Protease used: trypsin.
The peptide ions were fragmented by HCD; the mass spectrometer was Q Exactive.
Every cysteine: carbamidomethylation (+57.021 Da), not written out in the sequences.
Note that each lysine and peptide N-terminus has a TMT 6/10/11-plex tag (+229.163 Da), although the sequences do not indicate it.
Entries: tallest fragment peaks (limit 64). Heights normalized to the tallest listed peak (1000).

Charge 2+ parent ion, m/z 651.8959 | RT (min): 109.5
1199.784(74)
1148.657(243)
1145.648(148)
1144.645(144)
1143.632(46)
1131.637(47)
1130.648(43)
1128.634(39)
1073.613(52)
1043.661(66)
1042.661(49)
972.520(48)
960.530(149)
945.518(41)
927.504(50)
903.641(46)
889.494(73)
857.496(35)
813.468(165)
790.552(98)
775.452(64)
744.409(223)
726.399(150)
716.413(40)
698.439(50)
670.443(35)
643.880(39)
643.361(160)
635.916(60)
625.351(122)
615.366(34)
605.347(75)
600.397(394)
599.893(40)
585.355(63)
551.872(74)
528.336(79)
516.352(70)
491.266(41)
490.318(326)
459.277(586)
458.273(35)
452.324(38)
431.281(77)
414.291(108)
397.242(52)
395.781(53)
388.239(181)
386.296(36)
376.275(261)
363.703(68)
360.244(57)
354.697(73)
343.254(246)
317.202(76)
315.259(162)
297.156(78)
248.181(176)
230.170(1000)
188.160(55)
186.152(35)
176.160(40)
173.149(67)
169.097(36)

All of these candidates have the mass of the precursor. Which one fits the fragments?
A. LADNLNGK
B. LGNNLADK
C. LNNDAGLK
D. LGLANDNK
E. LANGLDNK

LANGLDNK, option E.

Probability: 0.90
Assigned peaks: 376.275 is y1 | 490.318 is y2 | 605.347 is y3 | 775.452 is y5 | 889.494 is y6 | 960.530 is y7 | 343.254 is b1 | 414.291 is b2 | 528.336 is b3 | 585.355 is b4 | 698.439 is b5 | 813.468 is b6 | 927.504 is b7 | 315.259 is a1 | 386.296 is a2 | 670.443 is a5 | 230.170 is intact tag